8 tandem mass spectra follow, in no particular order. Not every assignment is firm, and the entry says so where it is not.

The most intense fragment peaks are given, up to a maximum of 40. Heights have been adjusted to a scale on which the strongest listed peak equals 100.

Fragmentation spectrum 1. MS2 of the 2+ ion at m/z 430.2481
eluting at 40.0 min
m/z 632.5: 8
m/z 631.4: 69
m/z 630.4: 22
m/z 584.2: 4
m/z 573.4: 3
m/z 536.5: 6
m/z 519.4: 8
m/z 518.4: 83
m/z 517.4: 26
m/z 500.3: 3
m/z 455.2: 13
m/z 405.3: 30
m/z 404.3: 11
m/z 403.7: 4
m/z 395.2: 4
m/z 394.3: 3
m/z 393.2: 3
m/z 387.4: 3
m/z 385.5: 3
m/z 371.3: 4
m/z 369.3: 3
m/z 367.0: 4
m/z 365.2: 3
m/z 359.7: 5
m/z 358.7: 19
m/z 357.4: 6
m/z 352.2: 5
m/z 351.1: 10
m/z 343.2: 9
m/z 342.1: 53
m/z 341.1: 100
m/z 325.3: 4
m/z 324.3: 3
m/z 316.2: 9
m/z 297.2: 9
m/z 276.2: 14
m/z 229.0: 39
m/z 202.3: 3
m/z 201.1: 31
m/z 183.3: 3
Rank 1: DLLLQ(deam)TR
Confidence: 98%
Cleavages seen: 4 of 6
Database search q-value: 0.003
Stretches of unproven order: D1-L2, T6-R7
Assignments:
m/z 632.5: 8 <y5 M+1>
m/z 631.4: 69 <y5>
m/z 630.4: 22 <?>
m/z 584.2: 4 <?>
m/z 573.4: 3 <?>
m/z 536.5: 6 <?>
m/z 519.4: 8 <y4 M+1>
m/z 518.4: 83 <y4>
m/z 517.4: 26 <?>
m/z 500.3: 3 <y4-H2O>
m/z 455.2: 13 <?>
m/z 405.3: 30 <y3>
m/z 404.3: 11 <?>
m/z 403.7: 4 <?>
m/z 395.2: 4 <?>
m/z 394.3: 3 <?>
m/z 393.2: 3 <?>
m/z 387.4: 3 <?>
m/z 385.5: 3 <?>
m/z 371.3: 4 <?>
m/z 369.3: 3 <?>
m/z 367.0: 4 <?>
m/z 365.2: 3 <?>
m/z 359.7: 5 <?>
m/z 358.7: 19 <?>
m/z 357.4: 6 <?>
m/z 352.2: 5 <?>
m/z 351.1: 10 <?>
m/z 343.2: 9 <?>
m/z 342.1: 53 <?>
m/z 341.1: 100 <?>
m/z 325.3: 4 <?>
m/z 324.3: 3 <b3-H2O>
m/z 316.2: 9 <y5 2+>
m/z 297.2: 9 <?>
m/z 276.2: 14 <y2>
m/z 229.0: 39 <b2>
m/z 202.3: 3 <?>
m/z 201.1: 31 <a2>
m/z 183.3: 3 <?>

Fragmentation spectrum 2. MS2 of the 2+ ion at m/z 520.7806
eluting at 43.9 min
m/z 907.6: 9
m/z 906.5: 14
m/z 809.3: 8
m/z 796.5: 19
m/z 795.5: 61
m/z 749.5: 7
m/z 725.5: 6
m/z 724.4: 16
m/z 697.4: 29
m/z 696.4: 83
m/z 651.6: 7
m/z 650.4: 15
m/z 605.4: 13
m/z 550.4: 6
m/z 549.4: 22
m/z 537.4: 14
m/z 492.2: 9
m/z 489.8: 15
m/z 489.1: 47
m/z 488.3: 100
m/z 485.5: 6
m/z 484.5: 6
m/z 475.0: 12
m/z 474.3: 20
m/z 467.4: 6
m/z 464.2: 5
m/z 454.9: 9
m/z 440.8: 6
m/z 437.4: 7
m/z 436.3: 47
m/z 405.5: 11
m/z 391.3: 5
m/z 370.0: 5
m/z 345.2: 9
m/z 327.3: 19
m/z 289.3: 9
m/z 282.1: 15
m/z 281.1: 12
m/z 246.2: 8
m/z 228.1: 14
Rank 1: (cam)-STVFLFNR
Confidence: 60%
Assignments:
m/z 907.6: 9 <?>
m/z 906.5: 14 <?>
m/z 809.3: 8 <?>
m/z 796.5: 19 <y6 M+1>
m/z 795.5: 61 <y6>
m/z 749.5: 7 <?>
m/z 725.5: 6 <?>
m/z 724.4: 16 <a6>
m/z 697.4: 29 <y5 M+1>
m/z 696.4: 83 <y5>
m/z 651.6: 7 <?>
m/z 650.4: 15 <?>
m/z 605.4: 13 <b5>
m/z 550.4: 6 <y4 M+1>
m/z 549.4: 22 <y4>
m/z 537.4: 14 <?>
m/z 492.2: 9 <b4>
m/z 489.8: 15 <?>
m/z 489.1: 47 <?>
m/z 488.3: 100 <?>
m/z 485.5: 6 <?>
m/z 484.5: 6 <?>
m/z 475.0: 12 <?>
m/z 474.3: 20 <b4-H2O>
m/z 467.4: 6 <?>
m/z 464.2: 5 <a4>
m/z 454.9: 9 <?>
m/z 440.8: 6 <?>
m/z 437.4: 7 <y3 M+1>
m/z 436.3: 47 <y3>
m/z 405.5: 11 <?>
m/z 391.3: 5 <?>
m/z 370.0: 5 <?>
m/z 345.2: 9 <b3>
m/z 327.3: 19 <b3-H2O>
m/z 289.3: 9 <y2>
m/z 282.1: 15 <?>
m/z 281.1: 12 <?>
m/z 246.2: 8 <b2>
m/z 228.1: 14 <b2-H2O>

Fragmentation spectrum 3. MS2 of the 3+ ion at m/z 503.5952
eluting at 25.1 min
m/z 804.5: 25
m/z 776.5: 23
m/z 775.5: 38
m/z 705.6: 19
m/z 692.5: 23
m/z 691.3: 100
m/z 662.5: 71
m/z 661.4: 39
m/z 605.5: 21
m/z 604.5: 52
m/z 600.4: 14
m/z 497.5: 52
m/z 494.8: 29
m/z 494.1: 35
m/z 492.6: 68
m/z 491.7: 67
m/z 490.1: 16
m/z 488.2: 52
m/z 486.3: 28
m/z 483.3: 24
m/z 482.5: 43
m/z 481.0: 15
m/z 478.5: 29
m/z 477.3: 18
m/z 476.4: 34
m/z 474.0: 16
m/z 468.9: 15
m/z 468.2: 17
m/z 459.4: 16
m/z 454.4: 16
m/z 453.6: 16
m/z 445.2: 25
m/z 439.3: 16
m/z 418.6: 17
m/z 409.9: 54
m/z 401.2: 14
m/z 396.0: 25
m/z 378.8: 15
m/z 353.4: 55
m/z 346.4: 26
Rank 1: (cam)-KKEFDISQQNSK
Confidence: 35%
Assignments:
m/z 804.5: 25 <y7>
m/z 776.5: 23 <?>
m/z 775.5: 38 <?>
m/z 705.6: 19 <b5>
m/z 692.5: 23 <y6 M+1>
m/z 691.3: 100 <y6>
m/z 662.5: 71 <y11 2+>
m/z 661.4: 39 <?>
m/z 605.5: 21 <y5 M+1>
m/z 604.5: 52 <y5>
m/z 600.4: 14 <?>
m/z 497.5: 52 <?>
m/z 494.8: 29 <?>
m/z 494.1: 35 <?>
m/z 492.6: 68 <?>
m/z 491.7: 67 <?>
m/z 490.1: 16 <?>
m/z 488.2: 52 <?>
m/z 486.3: 28 <?>
m/z 483.3: 24 <?>
m/z 482.5: 43 <?>
m/z 481.0: 15 <?>
m/z 478.5: 29 <?>
m/z 477.3: 18 <?>
m/z 476.4: 34 <y4>
m/z 474.0: 16 <?>
m/z 468.9: 15 <?>
m/z 468.2: 17 <?>
m/z 459.4: 16 <y4-NH3>
m/z 454.4: 16 <?>
m/z 453.6: 16 <b7 2+>
m/z 445.2: 25 <?>
m/z 439.3: 16 <?>
m/z 418.6: 17 <?>
m/z 409.9: 54 <b6 2+>
m/z 401.2: 14 <?>
m/z 396.0: 25 <?>
m/z 378.8: 15 <?>
m/z 353.4: 55 <b5 2+>
m/z 346.4: 26 <y6 2+>

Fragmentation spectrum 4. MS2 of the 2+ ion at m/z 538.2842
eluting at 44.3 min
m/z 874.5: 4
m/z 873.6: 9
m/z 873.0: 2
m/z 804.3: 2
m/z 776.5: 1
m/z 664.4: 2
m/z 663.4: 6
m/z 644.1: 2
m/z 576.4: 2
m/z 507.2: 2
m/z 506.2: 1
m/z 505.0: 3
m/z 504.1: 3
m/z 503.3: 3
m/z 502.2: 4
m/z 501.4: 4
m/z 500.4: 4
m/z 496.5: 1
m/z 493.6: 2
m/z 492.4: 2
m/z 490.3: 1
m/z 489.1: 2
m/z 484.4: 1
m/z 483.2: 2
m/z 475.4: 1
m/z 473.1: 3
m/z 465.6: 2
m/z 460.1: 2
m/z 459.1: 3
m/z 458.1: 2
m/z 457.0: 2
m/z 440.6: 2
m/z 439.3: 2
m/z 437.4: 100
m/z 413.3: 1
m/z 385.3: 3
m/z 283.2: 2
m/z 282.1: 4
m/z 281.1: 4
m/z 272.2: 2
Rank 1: MAPLYN(deam)LPR
Confidence: 99%
Cleavages seen: 3 of 8
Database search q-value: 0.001
Stretches of unproven order: P3-Y5, N6-R9
Assignments:
m/z 874.5: 4 <y7 M+1>
m/z 873.6: 9 <y7>
m/z 873.0: 2 <?>
m/z 804.3: 2 <?>
m/z 776.5: 1 <?>
m/z 664.4: 2 <?>
m/z 663.4: 6 <?>
m/z 644.1: 2 <?>
m/z 576.4: 2 <?>
m/z 507.2: 2 <?>
m/z 506.2: 1 <?>
m/z 505.0: 3 <?>
m/z 504.1: 3 <?>
m/z 503.3: 3 <?>
m/z 502.2: 4 <?>
m/z 501.4: 4 <?>
m/z 500.4: 4 <y4>
m/z 496.5: 1 <?>
m/z 493.6: 2 <?>
m/z 492.4: 2 <?>
m/z 490.3: 1 <?>
m/z 489.1: 2 <?>
m/z 484.4: 1 <?>
m/z 483.2: 2 <?>
m/z 475.4: 1 <?>
m/z 473.1: 3 <y8 2+>
m/z 465.6: 2 <?>
m/z 460.1: 2 <?>
m/z 459.1: 3 <?>
m/z 458.1: 2 <?>
m/z 457.0: 2 <?>
m/z 440.6: 2 <?>
m/z 439.3: 2 <?>
m/z 437.4: 100 <y7 2+>
m/z 413.3: 1 <?>
m/z 385.3: 3 <?>
m/z 283.2: 2 <?>
m/z 282.1: 4 <?>
m/z 281.1: 4 <?>
m/z 272.2: 2 <?>

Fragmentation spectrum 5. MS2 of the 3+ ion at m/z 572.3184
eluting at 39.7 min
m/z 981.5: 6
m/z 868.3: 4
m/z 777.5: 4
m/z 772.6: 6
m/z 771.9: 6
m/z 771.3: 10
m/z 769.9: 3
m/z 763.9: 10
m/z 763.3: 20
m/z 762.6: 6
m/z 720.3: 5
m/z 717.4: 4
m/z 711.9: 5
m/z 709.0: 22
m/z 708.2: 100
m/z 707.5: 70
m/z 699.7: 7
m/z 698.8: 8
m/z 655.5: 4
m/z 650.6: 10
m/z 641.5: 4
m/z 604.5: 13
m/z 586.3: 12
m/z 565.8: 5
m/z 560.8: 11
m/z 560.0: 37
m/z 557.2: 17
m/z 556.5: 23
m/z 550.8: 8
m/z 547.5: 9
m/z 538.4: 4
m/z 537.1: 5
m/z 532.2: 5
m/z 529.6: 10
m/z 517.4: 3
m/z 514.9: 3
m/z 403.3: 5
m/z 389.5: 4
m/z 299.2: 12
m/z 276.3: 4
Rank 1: (cam)-QLEEKEALISQLTR
Confidence: 75%
Assignments:
m/z 981.5: 6 <b8-NH3>
m/z 868.3: 4 <?>
m/z 777.5: 4 <?>
m/z 772.6: 6 <?>
m/z 771.9: 6 <?>
m/z 771.3: 10 <b13 2+>
m/z 769.9: 3 <?>
m/z 763.9: 10 <?>
m/z 763.3: 20 <?>
m/z 762.6: 6 <?>
m/z 720.3: 5 <b12 2+>
m/z 717.4: 4 <y6>
m/z 711.9: 5 <?>
m/z 709.0: 22 <?>
m/z 708.2: 100 <?>
m/z 707.5: 70 <?>
m/z 699.7: 7 <?>
m/z 698.8: 8 <?>
m/z 655.5: 4 <?>
m/z 650.6: 10 <?>
m/z 641.5: 4 <?>
m/z 604.5: 13 <y5>
m/z 586.3: 12 <y5-H2O>
m/z 565.8: 5 <?>
m/z 560.8: 11 <?>
m/z 560.0: 37 <?>
m/z 557.2: 17 <b4>
m/z 556.5: 23 <b9 2+>
m/z 550.8: 8 <?>
m/z 547.5: 9 <b9-H2O 2+>
m/z 538.4: 4 <?>
m/z 537.1: 5 <?>
m/z 532.2: 5 <?>
m/z 529.6: 10 <?>
m/z 517.4: 3 <y4>
m/z 514.9: 3 <?>
m/z 403.3: 5 <?>
m/z 389.5: 4 <?>
m/z 299.2: 12 <b2>
m/z 276.3: 4 <y2>

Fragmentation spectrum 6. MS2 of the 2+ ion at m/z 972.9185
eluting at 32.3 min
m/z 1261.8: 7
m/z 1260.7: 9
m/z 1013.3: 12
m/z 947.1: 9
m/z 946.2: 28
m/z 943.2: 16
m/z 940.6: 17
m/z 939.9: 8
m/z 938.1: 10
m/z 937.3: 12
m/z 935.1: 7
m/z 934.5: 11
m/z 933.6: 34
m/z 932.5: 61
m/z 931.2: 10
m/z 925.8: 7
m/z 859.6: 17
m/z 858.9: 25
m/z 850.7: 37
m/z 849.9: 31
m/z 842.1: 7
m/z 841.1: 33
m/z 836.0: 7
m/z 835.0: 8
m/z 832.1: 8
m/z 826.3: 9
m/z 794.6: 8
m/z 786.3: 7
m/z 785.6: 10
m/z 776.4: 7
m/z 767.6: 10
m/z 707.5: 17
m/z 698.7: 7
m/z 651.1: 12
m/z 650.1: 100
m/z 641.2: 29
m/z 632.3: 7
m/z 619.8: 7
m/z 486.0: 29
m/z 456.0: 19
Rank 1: ADES(ph)SDAAGEPQPAPAPVR
Confidence: 35%
Could also be: ADESS(ph)DAAGEPQPAPAPVR, probability 25%
Too few site-determining ions to place the modification firmly.
Assignments under the best match:
m/z 1261.8: 7 <y13 M+1>
m/z 1260.7: 9 <y13>
m/z 1013.3: 12 <b10>
m/z 947.1: 9 <?>
m/z 946.2: 28 <?>
m/z 943.2: 16 <?>
m/z 940.6: 17 <?>
m/z 939.9: 8 <?>
m/z 938.1: 10 <?>
m/z 937.3: 12 <y18 2+>
m/z 935.1: 7 <?>
m/z 934.5: 11 <?>
m/z 933.6: 34 <y9 M+1>
m/z 932.5: 61 <y9>
m/z 931.2: 10 <?>
m/z 925.8: 7 <?>
m/z 859.6: 17 <?>
m/z 858.9: 25 <?>
m/z 850.7: 37 <?>
m/z 849.9: 31 <?>
m/z 842.1: 7 <?>
m/z 841.1: 33 <?>
m/z 836.0: 7 <?>
m/z 835.0: 8 <?>
m/z 832.1: 8 <?>
m/z 826.3: 9 <?>
m/z 794.6: 8 <?>
m/z 786.3: 7 <?>
m/z 785.6: 10 <?>
m/z 776.4: 7 <?>
m/z 767.6: 10 <?>
m/z 707.5: 17 <y7>
m/z 698.7: 7 <?>
m/z 651.1: 12 <?>
m/z 650.1: 100 <?>
m/z 641.2: 29 <?>
m/z 632.3: 7 <?>
m/z 619.8: 7 <?>
m/z 486.0: 29 <?>
m/z 456.0: 19 <?>

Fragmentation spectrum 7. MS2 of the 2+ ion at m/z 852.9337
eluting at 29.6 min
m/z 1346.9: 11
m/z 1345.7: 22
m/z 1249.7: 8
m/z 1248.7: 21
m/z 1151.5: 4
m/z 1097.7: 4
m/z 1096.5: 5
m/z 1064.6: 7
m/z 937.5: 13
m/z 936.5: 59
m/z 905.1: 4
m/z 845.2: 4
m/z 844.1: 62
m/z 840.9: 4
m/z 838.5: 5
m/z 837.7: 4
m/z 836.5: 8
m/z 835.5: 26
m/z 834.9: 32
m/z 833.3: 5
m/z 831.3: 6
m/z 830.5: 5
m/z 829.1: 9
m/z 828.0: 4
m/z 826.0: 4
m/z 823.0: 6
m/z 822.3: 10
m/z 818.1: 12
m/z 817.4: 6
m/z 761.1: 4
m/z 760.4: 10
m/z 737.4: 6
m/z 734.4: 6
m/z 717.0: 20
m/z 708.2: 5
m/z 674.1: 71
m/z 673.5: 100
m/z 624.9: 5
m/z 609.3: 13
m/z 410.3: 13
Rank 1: (cam)-AGSSPPSKPTEYVTAR
Confidence: 55%
Assignments:
m/z 1346.9: 11 <y12 M+1>
m/z 1345.7: 22 <y12>
m/z 1249.7: 8 <y11 M+1>
m/z 1248.7: 21 <y11>
m/z 1151.5: 4 <y10>
m/z 1097.7: 4 <b11 M+1>
m/z 1096.5: 5 <b11>
m/z 1064.6: 7 <y9>
m/z 937.5: 13 <y8 M+1>
m/z 936.5: 59 <y8>
m/z 905.1: 4 <?>
m/z 845.2: 4 <?>
m/z 844.1: 62 <precursor-H2O 2+>
m/z 840.9: 4 <?>
m/z 838.5: 5 <a9>
m/z 837.7: 4 <?>
m/z 836.5: 8 <?>
m/z 835.5: 26 <?>
m/z 834.9: 32 <?>
m/z 833.3: 5 <?>
m/z 831.3: 6 <?>
m/z 830.5: 5 <?>
m/z 829.1: 9 <?>
m/z 828.0: 4 <?>
m/z 826.0: 4 <?>
m/z 823.0: 6 <?>
m/z 822.3: 10 <?>
m/z 818.1: 12 <?>
m/z 817.4: 6 <?>
m/z 761.1: 4 <?>
m/z 760.4: 10 <y14 2+>
m/z 737.4: 6 <?>
m/z 734.4: 6 <?>
m/z 717.0: 20 <y13 2+>
m/z 708.2: 5 <?>
m/z 674.1: 71 <?>
m/z 673.5: 100 <y12 2+>
m/z 624.9: 5 <y11 2+>
m/z 609.3: 13 <y5>
m/z 410.3: 13 <?>

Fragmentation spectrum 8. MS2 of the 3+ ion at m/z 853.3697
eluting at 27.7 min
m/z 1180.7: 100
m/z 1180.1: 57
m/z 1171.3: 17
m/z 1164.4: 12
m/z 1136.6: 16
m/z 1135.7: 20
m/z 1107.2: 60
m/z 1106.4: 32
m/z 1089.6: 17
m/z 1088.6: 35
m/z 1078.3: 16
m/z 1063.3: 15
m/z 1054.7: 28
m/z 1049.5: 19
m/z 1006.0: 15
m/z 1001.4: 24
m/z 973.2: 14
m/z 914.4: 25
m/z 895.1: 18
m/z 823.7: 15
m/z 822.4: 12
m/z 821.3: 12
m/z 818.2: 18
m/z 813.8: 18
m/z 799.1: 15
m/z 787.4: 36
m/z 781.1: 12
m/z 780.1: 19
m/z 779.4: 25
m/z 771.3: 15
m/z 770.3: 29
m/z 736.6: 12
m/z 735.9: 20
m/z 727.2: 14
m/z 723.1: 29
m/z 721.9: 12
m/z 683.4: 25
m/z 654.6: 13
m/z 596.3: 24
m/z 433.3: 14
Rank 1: (cam)-AAFGGSGGRGSSSGGGYSSGSSSYGSGGR
Confidence: 65%
Assignments:
m/z 1180.7: 100 <?>
m/z 1180.1: 57 <y27 2+>
m/z 1171.3: 17 <?>
m/z 1164.4: 12 <b27 2+>
m/z 1136.6: 16 <?>
m/z 1135.7: 20 <b26 2+>
m/z 1107.2: 60 <?>
m/z 1106.4: 32 <y26 2+>
m/z 1089.6: 17 <y12 M+1>
m/z 1088.6: 35 <y12>
m/z 1078.3: 16 <y25 2+>
m/z 1063.3: 15 <?>
m/z 1054.7: 28 <?>
m/z 1049.5: 19 <b12 or y24 2+>
m/z 1006.0: 15 <y23 2+>
m/z 1001.4: 24 <y11>
m/z 973.2: 14 <b23-H2O 2+>
m/z 914.4: 25 <y10>
m/z 895.1: 18 <b21 2+>
m/z 823.7: 15 <?>
m/z 822.4: 12 <?>
m/z 821.3: 12 <?>
m/z 818.2: 18 <?>
m/z 813.8: 18 <?>
m/z 799.1: 15 <y18 2+>
m/z 787.4: 36 <y27 3+>
m/z 781.1: 12 <?>
m/z 780.1: 19 <?>
m/z 779.4: 25 <b18 2+>
m/z 771.3: 15 <y8 M+1>
m/z 770.3: 29 <y8>
m/z 736.6: 12 <?>
m/z 735.9: 20 <b17 2+>
m/z 727.2: 14 <?>
m/z 723.1: 29 <?>
m/z 721.9: 12 <?>
m/z 683.4: 25 <y7 or y15 2+>
m/z 654.6: 13 <b16 2+>
m/z 596.3: 24 <y6>
m/z 433.3: 14 <y5>

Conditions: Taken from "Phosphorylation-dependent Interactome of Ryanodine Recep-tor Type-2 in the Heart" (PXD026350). Sample organism: Mus musculus. Sample details: material: heart ventricle lysate; treatment: anti-RyR2 antibody. The digest was prepared with trypsin. The measurements used LTQ Orbitrap Discovery as the mass spectrometer and CID for fragmentation. Fragment m/z values are accurate only to about 0.5.